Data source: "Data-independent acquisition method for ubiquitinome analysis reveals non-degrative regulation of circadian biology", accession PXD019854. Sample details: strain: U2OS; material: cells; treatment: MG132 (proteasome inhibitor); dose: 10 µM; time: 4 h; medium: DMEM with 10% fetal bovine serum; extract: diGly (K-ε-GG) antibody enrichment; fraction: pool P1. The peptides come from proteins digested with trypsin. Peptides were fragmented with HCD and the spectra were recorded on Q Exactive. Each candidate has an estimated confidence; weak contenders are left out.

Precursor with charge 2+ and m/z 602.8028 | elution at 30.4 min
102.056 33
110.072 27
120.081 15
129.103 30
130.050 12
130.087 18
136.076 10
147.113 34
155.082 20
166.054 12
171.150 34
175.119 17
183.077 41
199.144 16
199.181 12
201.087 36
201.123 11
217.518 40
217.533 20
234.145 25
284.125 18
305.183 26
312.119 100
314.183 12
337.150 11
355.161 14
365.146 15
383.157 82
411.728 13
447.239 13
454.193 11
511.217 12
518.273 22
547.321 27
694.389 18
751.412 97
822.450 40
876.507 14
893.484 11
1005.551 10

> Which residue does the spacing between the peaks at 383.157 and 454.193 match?
With a residue mass of 71.037, alanine (A) matches the gap of 71.036.

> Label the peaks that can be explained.
  147.11 y1 +K
  234.15 y2 +S
  305.18 y3 +A
  547.32 y4 +K(gg)
  694.39 y5 +F
  751.41 y6 +G
  822.45 y7 +A
  411.73 y7^2
  893.48 y8 +A
  183.08 b2 +(pyro)-QA
  312.12 b3 +E
  383.16 b4 +A
  454.19 b5 +A
  511.22 b6 +G
  129.10 y1-H2O
  130.09 y1-NH3
  365.15 b4-H2O
  155.08 a2
  284.13 a3
  355.16 a4
  201.09 internal-AE
  314.18 internal-K(gg)A
  447.24 internal-GFK(gg)
  518.27 internal-AGFK(gg)
  102.06 imm E
  120.08 imm F

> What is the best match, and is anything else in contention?
(pyro)-QAEAAGFK(gg)ASK
Estimated confidence: firm

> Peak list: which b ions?
b2, b3, b4, b5 and b6.

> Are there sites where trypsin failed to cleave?
The peptide contains none.